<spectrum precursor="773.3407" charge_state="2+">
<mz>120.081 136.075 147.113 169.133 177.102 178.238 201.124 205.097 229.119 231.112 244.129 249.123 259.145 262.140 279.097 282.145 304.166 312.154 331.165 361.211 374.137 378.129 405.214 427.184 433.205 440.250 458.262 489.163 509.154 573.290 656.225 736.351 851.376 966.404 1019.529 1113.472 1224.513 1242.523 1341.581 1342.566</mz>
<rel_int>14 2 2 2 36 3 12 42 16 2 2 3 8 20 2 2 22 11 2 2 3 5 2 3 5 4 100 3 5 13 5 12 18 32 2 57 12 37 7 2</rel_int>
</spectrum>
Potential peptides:
1. GFVEFDDYDPVDK: 99%
Modified residues: none
Molecular formula: C71H96N14O25
Theoretical neutral mass: 1544.6671 Da
Share of listed intensity explained: 93%
Bond coverage: 11 of 12
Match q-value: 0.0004
Measured neutral mass: 1544.667 Da
Specificity: one end was not made by the enzyme
Peak identities:
m/z 458.262: y4
m/z 1113.472: y9
m/z 205.097: b2
m/z 1242.523: y10
m/z 177.102: a2
m/z 966.404: y8
m/z 304.166: b3
m/z 262.140: y2
m/z 851.376: y7
m/z 229.119: int VE
m/z 120.081: imm. F
m/z 573.290: y5
m/z 1224.513: y10-H2O
m/z 736.351: y6
m/z 201.124: int VE-CO
m/z 312.154: int DPV
m/z 1341.581: y11
m/z 509.154: int DDYD
m/z 433.205: b4
m/z 378.129: int FDD
m/z 440.250: y4-H2O
m/z 427.184: int DPVD
m/z 136.075: imm. Y
m/z 244.129: y2-H2O
m/z 147.113: y1
m/z 279.097: int DY
m/z 405.214: a4
m/z 361.211: y3

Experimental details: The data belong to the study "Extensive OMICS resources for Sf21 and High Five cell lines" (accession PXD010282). Species in the dataset: Spodoptera frugiperda and Trichoplusia ni. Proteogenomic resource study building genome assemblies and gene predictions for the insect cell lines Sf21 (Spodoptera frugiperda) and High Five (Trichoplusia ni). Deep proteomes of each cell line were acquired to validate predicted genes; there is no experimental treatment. The enzyme used for digestion was trypsin. Processing: isotope clusters collapsed and converted to charge 1; other peaks left as measured.